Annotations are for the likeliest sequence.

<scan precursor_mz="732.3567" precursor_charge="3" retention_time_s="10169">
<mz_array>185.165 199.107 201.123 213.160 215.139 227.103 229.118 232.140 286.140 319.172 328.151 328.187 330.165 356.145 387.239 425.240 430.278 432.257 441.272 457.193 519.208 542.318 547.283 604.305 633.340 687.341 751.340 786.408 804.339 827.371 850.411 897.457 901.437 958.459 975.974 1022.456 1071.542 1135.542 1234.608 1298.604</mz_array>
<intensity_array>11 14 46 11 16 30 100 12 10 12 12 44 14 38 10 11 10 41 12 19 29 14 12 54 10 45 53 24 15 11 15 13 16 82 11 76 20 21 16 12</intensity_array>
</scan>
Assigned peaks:
232.140	y(2) +GR
319.172	y(3) +S
432.257	y(4) +L
547.283	y(5) +D
604.305	y(6) +G
751.340	y(7) +M(+15.99)
850.411	y(8) +V
1022.456	y(10) +GD
1135.542	y(11) +L
1298.604	y(12) +Y
827.371	y(15)(2+) +PEE
229.118	b(2) +VE
328.187	b(3) +V
441.272	b(4) +I
542.318	b(5) +T
897.457	b(8) +PEE
687.341	y(7)-CH4SO
786.408	y(8)-CH4SO
901.437	y(9)-CH4SO
958.459	y(10)-CH4SO
1071.542	y(11)-CH4SO
1234.608	y(12)-CH4SO
201.123	a(2)
185.165	int(VI-CO)
199.107	int(TP)
213.160	int(VI)
215.139	int(IT)
227.103	int(PE)
286.140	int(LGD)
328.151	int(TPE)
356.145	int(PEE)
457.193	int(TPEE)
519.208	int(PEEY)
Candidate sequences:
  VEVITPEEYLGDVM(+15.99)GDLSGR (confident)
Mods: oxidation on M14
Chemical formula: C94H151N23O35S
Calculated mass: 2194.0464 Da
Cleavages seen: 14 of 19
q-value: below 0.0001
Precursor neutral mass: 2194.048 Da
Residues whose order the peaks leave open: V1-E2, P6-E8, G11-D12, G19-R20

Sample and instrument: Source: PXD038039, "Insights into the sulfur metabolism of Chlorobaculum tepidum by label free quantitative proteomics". This sample is of Chlorobaculum tepidum TLS origin. Conditions of this sample: material: whole cell lysate; time: 40 hours post incubation. Protease for the digest: trypsin. Fragmentation by HCD.